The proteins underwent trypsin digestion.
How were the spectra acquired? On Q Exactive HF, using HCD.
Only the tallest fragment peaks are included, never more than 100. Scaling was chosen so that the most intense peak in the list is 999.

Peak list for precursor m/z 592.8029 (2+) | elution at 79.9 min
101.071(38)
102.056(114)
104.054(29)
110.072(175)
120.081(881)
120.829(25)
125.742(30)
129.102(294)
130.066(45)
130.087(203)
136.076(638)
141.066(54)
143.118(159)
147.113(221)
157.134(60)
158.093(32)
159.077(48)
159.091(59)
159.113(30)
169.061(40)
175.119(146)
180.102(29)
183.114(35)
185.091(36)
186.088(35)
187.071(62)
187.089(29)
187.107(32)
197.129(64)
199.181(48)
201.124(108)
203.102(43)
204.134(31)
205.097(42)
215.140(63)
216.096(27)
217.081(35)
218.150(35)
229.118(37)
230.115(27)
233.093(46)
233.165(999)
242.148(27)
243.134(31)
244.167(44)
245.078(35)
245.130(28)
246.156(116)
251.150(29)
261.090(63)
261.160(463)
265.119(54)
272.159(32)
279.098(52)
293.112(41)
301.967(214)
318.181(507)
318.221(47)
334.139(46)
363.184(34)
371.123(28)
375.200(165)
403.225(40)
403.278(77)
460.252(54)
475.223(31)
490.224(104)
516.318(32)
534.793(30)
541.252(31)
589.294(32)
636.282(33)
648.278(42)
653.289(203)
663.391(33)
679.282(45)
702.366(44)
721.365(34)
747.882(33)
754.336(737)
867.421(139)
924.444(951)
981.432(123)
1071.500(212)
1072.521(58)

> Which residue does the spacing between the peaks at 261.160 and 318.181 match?
A residue mass of 57.021, that of glycine (G), matches the observed gap of 57.021.

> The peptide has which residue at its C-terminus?
R, arginine.

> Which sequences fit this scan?
LFGITYDEAR (high, 99%)

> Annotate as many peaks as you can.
{"233.17": "a2", "924.44": "y8", "120.08": "immonium F", "754.34": "y6", "136.08": "immonium Y", "318.18": "b3", "261.16": "b2", "653.29": "y5", "375.20": "y3", "175.12": "y1", "867.42": "y7", "246.16": "y2", "102.06": "immonium E", "490.22": "y4", "197.13": "internal IT-H2O", "215.14": "internal IT", "265.12": "internal TY", "279.10": "internal YD", "205.10": "internal FG", "245.08": "internal DE", "217.08": "internal DE-CO", "158.09": "y1-NH3", "272.16": "internal GIT"}

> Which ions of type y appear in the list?
y1, y2, y3, y4, y5, y6, y7 and y8.

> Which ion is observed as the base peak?
The signal at m/z 233.165 corresponds to a2, namely the first 2 residues (LF), charge 1+, minus CO.